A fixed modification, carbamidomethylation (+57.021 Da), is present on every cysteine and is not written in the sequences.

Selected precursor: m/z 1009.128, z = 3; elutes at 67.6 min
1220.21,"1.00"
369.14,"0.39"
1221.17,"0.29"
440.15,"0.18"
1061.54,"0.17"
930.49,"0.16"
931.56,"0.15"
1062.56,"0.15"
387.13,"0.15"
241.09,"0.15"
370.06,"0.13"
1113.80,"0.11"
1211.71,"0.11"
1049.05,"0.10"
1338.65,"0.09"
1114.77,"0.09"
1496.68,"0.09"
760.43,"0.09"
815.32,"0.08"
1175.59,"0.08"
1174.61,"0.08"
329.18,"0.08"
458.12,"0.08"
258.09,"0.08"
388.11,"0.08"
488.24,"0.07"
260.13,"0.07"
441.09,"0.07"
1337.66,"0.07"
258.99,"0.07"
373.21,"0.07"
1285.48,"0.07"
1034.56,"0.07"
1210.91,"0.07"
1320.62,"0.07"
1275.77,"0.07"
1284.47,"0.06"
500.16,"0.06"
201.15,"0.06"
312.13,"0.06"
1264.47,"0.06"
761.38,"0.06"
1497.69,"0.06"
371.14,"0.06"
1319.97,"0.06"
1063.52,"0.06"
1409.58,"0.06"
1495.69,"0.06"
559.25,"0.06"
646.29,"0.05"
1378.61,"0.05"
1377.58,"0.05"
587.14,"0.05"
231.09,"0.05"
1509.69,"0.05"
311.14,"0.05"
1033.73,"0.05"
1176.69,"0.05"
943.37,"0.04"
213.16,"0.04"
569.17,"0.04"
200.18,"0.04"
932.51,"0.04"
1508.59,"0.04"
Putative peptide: EEQAEPDGTEEADKSAYLMGLN(deam)SADLLK
Posterior probability: 80%
Lower-ranked matches: something else, probability 20%
Identified fragments: y2 +LK at 260.13, y3 +L at 373.21, y4 +D at 488.24, y6 +SA at 646.29, y10 at 1062.56, y11 +L at 1175.59, y12 +Y at 1338.65, y13 +A at 1409.58, y14 +S at 1496.68, y21++ at 1113.80, y23++ +PD at 1220.21, b3 +EEQ at 387.13, b4 +A at 458.12, b5 +E at 587.14, b2-H2O at 241.09, b3-H2O at 369.14, b4-H2O at 440.15, b5-H2O at 569.17, a2 at 231.09, y10 isotope at 1063.52, y11 isotope at 1176.69, y14 isotope at 1497.69

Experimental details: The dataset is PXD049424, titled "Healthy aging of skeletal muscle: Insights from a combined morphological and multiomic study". Material from Homo sapiens was analysed. Recorded for this sample: material: skeletal muscle biopsy; clinical group: healthy (no neuromuscular disorder); extract: whole tissue protein lysate, tryptic digest. Digested with trypsin. Instrument used: Orbitrap Fusion Lumos. Fragmentation used: HCD. Fragment masses are of low resolution, good to about 0.5 m/z.